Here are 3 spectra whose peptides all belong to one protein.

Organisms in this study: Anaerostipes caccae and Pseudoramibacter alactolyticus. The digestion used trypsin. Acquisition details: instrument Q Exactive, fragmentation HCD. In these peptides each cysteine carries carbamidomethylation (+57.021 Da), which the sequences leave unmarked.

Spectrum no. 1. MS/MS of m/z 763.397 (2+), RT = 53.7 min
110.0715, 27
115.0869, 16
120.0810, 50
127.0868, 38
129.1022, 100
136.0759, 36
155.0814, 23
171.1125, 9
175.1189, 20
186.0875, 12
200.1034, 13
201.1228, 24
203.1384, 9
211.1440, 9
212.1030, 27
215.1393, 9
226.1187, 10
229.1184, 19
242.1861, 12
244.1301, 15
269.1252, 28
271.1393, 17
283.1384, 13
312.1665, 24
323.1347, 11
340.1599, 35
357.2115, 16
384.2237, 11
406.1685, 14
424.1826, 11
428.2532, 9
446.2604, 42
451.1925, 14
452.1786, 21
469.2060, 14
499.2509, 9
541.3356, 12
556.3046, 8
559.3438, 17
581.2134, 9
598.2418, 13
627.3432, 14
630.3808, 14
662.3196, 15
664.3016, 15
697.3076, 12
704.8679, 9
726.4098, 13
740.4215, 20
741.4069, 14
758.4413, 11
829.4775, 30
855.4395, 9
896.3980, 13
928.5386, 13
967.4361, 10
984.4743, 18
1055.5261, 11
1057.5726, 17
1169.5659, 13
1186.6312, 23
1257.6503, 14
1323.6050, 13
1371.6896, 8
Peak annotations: 203.14 (y2 +LA) | 446.26 (y4 +KD) | 559.34 (y5 +L) | 630.38 (y6 +A) | 758.44 (y7 +Q) | 829.48 (y8 +A) | 928.54 (y9 +V) | 1057.57 (y10 +E) | 1186.63 (y11 +E) | 1257.65 (y12 +A) | 1371.69 (y13 +N) | 155.08 (b2 +GP) | 269.13 (b3 +N) | 340.16 (b4 +A) | 469.21 (b5 +E) | 598.24 (b6 +E) | 697.31 (b7 +V) | 896.40 (b9 +AQ) | 967.44 (b10 +A) | 662.32 (b13²⁺ +LKD) | 428.25 (y4-H2O) | 541.34 (y5-H2O) | 740.42 (y7-H2O) | 741.41 (y7-NH3) | 323.13 (b4-NH3) | 451.19 (b5-H2O) | 452.18 (b5-NH3) | 581.21 (b6-NH3) | 127.09 (a2) | 312.17 (a4) | 171.11 (internal VA) | 186.09 (internal NA) | 200.10 (internal AQ) | 201.12 (internal EV-CO) | 212.10 (internal PN) | 229.12 (internal EV) | 242.19 (internal LK) | 244.13 (internal KD) | 271.14 (internal AQA) | 283.14 (internal PNA) | 357.21 (internal LKD) | 384.22 (internal AQAL)
Peptide candidates:
  GPNAEEVAQALKDLA (prob. 99%)

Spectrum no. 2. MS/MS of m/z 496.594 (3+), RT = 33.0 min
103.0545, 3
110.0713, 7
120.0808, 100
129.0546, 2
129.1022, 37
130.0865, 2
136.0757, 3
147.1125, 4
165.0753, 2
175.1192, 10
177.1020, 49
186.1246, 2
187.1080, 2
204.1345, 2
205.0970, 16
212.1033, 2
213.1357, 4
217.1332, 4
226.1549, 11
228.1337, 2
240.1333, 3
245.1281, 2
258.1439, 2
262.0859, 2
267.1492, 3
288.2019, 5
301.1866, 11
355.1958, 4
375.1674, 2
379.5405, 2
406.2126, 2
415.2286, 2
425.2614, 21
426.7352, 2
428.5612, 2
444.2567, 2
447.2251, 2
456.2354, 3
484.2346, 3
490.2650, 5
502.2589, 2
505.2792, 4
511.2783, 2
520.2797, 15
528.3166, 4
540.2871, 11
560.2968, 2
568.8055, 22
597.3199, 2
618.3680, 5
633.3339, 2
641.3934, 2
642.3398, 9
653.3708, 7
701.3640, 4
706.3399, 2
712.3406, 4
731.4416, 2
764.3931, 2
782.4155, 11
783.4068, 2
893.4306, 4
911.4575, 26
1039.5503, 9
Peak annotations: 175.12 (y1 +R) | 288.20 (y2 +L) | 425.26 (y3 +H) | 213.14 (y3²⁺) | 540.29 (y4 +D) | 653.37 (y5 +L) | 782.42 (y6 +E) | 911.46 (y7 +E) | 456.24 (y7²⁺) | 1039.55 (y8 +K) | 520.28 (y8²⁺) | 568.81 (y9²⁺ +P) | 379.54 (y9³⁺) | 642.34 (y10²⁺ +F) | 428.56 (y10³⁺) | 205.10 (b2 +GF) | 447.23 (y7-H2O²⁺) | 511.28 (y8-H2O²⁺) | 633.33 (y10-H2O²⁺) | 177.10 (a2) | 217.13 (internal FP-CO) | 226.15 (internal PK) | 240.13 (internal KE-H2O) | 245.13 (internal FP) | 258.14 (internal KE) | 355.20 (internal PKE) | 597.32 (internal PKEEL) | 110.07 (immonium H) | 120.08 (immonium F)
Peptide candidates:
  GFFPKEELDHLR (prob. 99%)

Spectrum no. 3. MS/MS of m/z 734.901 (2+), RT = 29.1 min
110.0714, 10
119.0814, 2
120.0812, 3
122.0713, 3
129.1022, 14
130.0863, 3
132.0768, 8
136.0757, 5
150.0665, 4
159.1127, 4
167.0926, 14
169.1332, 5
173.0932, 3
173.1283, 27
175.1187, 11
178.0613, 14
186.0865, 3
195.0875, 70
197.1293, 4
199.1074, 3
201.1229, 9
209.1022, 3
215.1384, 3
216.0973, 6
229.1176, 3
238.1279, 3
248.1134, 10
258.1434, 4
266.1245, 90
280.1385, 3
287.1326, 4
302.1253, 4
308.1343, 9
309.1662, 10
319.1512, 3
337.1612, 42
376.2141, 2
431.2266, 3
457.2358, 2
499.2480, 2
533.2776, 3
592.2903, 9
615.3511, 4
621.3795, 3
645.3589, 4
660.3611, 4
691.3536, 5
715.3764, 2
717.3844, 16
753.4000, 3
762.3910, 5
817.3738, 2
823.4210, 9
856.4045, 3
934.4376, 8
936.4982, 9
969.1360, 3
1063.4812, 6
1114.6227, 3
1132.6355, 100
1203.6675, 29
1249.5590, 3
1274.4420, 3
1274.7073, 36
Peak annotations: 175.12 (y1 +R) | 660.36 (y6) | 823.42 (y7 +Y) | 1132.64 (y10 +PVL) | 1203.67 (y11 +A) | 1274.71 (y12 +A) | 195.09 (b2 +GH) | 266.12 (b3 +A) | 337.16 (b4 +A) | 533.28 (b6 +PV) | 287.13 (y2-NH3) | 1114.62 (y10-H2O) | 248.11 (b3-H2O) | 319.15 (b4-H2O) | 167.09 (a2) | 238.13 (a3) | 309.17 (a4) | 169.13 (internal PV-CO) | 173.09 (internal AT) | 197.13 (internal PV) | 209.10 (internal HA) | 215.14 (internal TL) | 280.14 (internal HAA) | 645.36 (internal PVLYAT) | 110.07 (immonium H) | 136.08 (immonium Y)
Peptide candidates:
  GHAAPVLYATLAER (prob. 99%)

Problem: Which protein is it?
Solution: Transketolase, thiamine diphosphate binding domain protein (HMP0721_1323, E6MH38, Pseudoramibacter alactolyticus).

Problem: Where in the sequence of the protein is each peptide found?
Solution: GHAAPVLYATLAER (77-90), GFFPKEELDHLR (91-102), GPNAEEVAQALKDLA (266-280).

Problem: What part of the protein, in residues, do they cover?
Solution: Coverage: 41 of 280 residues, 15%.